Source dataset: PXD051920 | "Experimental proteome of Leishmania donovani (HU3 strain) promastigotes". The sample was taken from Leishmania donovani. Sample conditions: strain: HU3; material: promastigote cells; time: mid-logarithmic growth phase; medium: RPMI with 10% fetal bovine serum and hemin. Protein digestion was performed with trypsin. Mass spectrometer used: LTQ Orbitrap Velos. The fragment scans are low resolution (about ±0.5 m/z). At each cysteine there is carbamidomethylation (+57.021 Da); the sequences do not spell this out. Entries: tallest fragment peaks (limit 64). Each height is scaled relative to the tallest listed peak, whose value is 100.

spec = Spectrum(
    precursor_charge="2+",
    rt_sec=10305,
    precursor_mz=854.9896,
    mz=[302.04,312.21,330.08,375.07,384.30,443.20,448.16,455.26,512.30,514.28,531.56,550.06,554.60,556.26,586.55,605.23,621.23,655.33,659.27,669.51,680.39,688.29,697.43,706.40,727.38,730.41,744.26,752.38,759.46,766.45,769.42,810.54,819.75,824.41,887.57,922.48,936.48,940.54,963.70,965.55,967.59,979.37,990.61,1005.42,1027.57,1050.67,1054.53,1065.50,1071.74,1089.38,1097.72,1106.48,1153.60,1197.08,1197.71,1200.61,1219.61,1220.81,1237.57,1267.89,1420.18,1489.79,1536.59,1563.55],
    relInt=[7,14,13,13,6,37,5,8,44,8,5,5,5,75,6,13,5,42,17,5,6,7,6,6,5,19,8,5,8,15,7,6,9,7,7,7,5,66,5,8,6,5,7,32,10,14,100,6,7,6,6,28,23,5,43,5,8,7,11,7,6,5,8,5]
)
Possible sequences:
1. [Acetyl]-TSVILVNPIAFGPNPK (99%)
Elemental formula: C80H129N19O22; Mass error: +5.1 ppm; Precursor neutral mass: 1707.965 Da; Stretches of unproven order: T1-V3, P8-I9, P13-K16
Peak labels: 302.04 -> a3, 312.21 -> b3-H2O, 330.08 -> b3, 443.20 -> b4, 455.26 -> y4, 512.30 -> y5, 556.26 -> b5, 655.33 -> b6, 659.27 -> y6, 730.41 -> y7, 752.38 -> b7-NH3, 769.42 -> b7, 922.48 -> y9-H2O, 940.54 -> y9, 1050.67 -> b10, 1054.53 -> y10, 1153.60 -> y11, 1197.71 -> b11, 1237.57 -> b12-NH3